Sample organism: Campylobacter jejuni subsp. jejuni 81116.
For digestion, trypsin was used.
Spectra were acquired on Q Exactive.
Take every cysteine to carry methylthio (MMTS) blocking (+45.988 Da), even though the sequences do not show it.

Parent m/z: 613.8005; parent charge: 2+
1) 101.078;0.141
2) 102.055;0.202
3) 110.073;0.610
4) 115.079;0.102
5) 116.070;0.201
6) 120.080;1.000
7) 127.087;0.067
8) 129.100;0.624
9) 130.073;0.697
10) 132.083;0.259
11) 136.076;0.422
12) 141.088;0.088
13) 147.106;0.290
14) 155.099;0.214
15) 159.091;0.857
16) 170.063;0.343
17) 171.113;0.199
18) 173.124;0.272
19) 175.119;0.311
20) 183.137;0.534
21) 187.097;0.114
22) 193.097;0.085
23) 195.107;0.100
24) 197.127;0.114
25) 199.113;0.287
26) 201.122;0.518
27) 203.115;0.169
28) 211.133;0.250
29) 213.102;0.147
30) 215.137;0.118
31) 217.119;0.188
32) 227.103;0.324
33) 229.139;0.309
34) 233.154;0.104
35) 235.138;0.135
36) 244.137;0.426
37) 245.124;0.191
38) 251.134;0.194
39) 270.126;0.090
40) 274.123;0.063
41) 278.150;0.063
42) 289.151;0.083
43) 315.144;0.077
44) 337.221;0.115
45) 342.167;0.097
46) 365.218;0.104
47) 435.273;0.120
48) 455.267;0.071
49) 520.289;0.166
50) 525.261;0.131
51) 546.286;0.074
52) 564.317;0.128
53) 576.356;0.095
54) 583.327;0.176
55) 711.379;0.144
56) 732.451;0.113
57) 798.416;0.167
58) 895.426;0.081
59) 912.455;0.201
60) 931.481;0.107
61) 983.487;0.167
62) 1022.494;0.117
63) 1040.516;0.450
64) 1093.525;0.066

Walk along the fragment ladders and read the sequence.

The precursor ion at m/z 613.8005 carries charge 2+, so its neutral mass is 1225.586 Da.

Reading the y ions from the C-terminus, with water plus a proton (19.018) as the start:
y1 175.119: +156.101 = R
y3 435.273: +260.154 = a gap (could be F + L/I, in either order)
y4 564.317: +129.044 = E
y5 711.379: +147.062 = F
y6 798.416: +87.037 = S
y7 912.455: +114.039 = N
y8 983.487: +71.032 = A
y9 1040.516: +57.029 = G
What remains between the final y ion and the whole peptide (MH+)? 186.08 = W

What the steps support is WGANSFE[260.154 Da]R; they leave the rest open.

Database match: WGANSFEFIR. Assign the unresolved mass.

The gap of 260.154 is FI, calculated 260.152.
Its calculated mass is 1225.588 Da, and the precursor gives 1225.586.

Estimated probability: 99%
Fragment annotation: 120.08 (F immonium) | 159.09 (W immonium) | 1040.52 (y9) | 175.12 (y1) | 102.06 (E immonium) | 912.46 (y7) | 983.49 (y8) | 798.42 (y6) | 711.38 (y5) | 564.32 (y4) | 435.27 (y3) | 1022.49 (y9-H2O) | 895.43 (y7-NH3) | 315.14 (b3)